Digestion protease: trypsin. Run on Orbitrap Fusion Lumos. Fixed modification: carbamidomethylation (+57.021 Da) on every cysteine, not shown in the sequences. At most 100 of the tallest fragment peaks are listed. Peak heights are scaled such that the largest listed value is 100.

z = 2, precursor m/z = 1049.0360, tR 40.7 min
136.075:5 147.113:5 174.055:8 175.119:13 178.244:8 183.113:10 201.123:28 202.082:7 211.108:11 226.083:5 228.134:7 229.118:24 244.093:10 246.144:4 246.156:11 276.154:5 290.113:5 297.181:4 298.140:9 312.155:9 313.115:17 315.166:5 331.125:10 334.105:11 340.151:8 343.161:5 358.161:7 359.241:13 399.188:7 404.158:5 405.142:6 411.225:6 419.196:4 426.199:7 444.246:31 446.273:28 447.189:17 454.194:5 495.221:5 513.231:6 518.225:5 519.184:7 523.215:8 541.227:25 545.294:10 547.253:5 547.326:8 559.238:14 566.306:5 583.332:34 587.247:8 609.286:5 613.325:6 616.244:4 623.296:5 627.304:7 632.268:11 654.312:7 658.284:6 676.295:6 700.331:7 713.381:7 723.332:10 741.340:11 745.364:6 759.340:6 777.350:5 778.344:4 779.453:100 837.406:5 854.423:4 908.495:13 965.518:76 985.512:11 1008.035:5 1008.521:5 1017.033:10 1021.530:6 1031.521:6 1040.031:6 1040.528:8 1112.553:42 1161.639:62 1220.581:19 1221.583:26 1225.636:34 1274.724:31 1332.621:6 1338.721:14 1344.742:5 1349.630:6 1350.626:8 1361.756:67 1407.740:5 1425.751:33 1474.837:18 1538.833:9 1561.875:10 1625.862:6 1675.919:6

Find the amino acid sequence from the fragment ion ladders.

For precursor m/z 1049.0360 and charge 2+: neutral mass 2096.057 Da.

Beginning at water plus a proton (19.018), read the y ions from the C-terminus:
y1 175.119: +156.101 = R
y2 246.156: +71.037 = A
y3 359.241: +113.085 = L/I
y4 446.273: +87.032 = S
y5 583.332: +137.059 = H
y7 779.453: +196.121 = possibly P + V
y8 908.495: +129.042 = E
y9 965.518: +57.023 = G
y10 1112.553: +147.035 = M(+15.99)
y11 1225.636: +113.083 = L/I
y12 1338.721: +113.085 = L/I
y13 1425.751: +87.030 = S
y14 1538.833: +113.082 = L/I
y15 1625.862: +87.029 = S
Beyond the last y ion, up to the whole peptide (MH+): 471.20 = a gap, left open

The b ladder begins at 1.007 (a proton) and is read from the N-terminus:
b2 229.118: +228.111 = possibly D + L/I, or E + V, or M + P
b3 358.161: +129.043 = E
b5 559.238: +201.077 = possibly N + S
b ion 985.512: +426.274 = a gap, left open

Between the cleavages of b 358.161 and y 1625.862, by the precursor mass: 114.05 = N

Reading, N- to C-terminus: <gap 228.111>ENSLSLLM[Oxidation]GE<gap 196.121>HSLAR (unresolved stretches are given as masses). L stands for leucine or isoleucine, which have the same mass.

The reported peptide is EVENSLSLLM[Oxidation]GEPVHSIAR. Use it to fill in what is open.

EV weighs 228.111, for the gap of 228.111.
PV weighs 196.121, for the gap of 196.121.
Calculated mass 2096.057 Da; observed 2096.057 Da.

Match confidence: firm, 99%
Labelled peaks:
y7: 779.453
y9: 965.518
y13-CH4SO: 1361.756
y11-CH4SO: 1161.639
y10: 1112.553
y11: 1225.636
y5: 583.332
y13: 1425.751
y12-CH4SO: 1274.724
y4: 446.273
a2: 201.123
b5-H2O: 541.227
b2: 229.118
y14-CH4SO: 1474.837
internal-LM[Oxidation]GE: 447.189
internal-ENS-H2O: 313.115
y12: 1338.721
b5: 559.238
y8: 908.495
y1: 175.119
y3: 359.241
b2-H2O: 211.108
b9: 985.512
y2: 246.156
b7-H2O: 741.340
internal-M[Oxidation]GE: 334.105
internal-ENS: 331.125
y15-CH4SO: 1561.875
prec-CH4SO^2: 1017.033
internal-EN: 244.093
y14: 1538.833
b3-H2O: 340.151
prec-NH3^2: 1040.528
internal-NS: 202.082
b3: 358.161
b6-H2O: 654.312
y13^2: 713.381
y11^2: 613.325
prec-H2O^2: 1040.031
y15: 1625.862
y16-CH4SO: 1675.919
y5-NH3: 566.306
internal-VEN: 343.161
internal-EN-H2O: 226.083
b4-H2O: 454.194
internal-NSL: 315.166
y13-H2O: 1407.740
b8-H2O: 854.423